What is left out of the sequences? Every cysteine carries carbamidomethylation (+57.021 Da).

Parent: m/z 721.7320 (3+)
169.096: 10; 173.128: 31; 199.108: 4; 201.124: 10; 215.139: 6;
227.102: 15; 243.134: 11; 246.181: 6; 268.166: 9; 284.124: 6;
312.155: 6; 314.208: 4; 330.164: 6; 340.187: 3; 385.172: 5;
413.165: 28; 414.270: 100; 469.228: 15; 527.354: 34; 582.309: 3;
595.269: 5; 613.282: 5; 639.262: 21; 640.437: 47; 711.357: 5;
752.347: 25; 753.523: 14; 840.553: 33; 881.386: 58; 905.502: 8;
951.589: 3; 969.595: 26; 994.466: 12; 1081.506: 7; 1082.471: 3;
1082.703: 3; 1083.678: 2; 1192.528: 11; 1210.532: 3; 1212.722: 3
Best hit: SLPEGEPEIEIESLIIPAVK
ID confidence: probable, 95%
Calculated mass: 2162.1722 Da | Share of listed intensity explained: 78% | Cleavages seen: 10 of 19 | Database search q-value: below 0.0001 | From protein: Phosphopantothenate-cysteine ligase (SMACR_05243, A0A8S8ZTD0) | Taxon: Sordaria macrospora | Order taken from the database: S1-L2, P3-E6, P7-E10, P17-A18, V19-K20
Fragment matches:
y4: 414.270
y6: 640.437
y5: 527.354
y8: 840.553
a2: 173.128
internal PEGE: 413.165
y9: 969.595
internal PEGEPE: 639.262
internal PE: 227.102
internal EPEI: 469.228
y7: 753.523
internal EI: 243.134
internal PA: 169.096
b2: 201.124
internal PAV: 268.166
b10: 1081.506
y2: 246.181
internal PEG: 284.124
internal IES-H2O: 312.155
internal EI-CO: 215.139
internal IES: 330.164
b6-H2O: 595.269
b6: 613.282
internal PEIEIE: 711.357
internal SLI: 314.208
internal PE-CO: 199.108
internal LPE: 340.187
y9-H2O: 951.589
internal PEIEI: 582.309

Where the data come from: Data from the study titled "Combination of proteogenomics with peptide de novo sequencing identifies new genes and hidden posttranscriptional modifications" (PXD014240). Species of origin: Sordaria macrospora. Digestion of the proteins employed trypsin.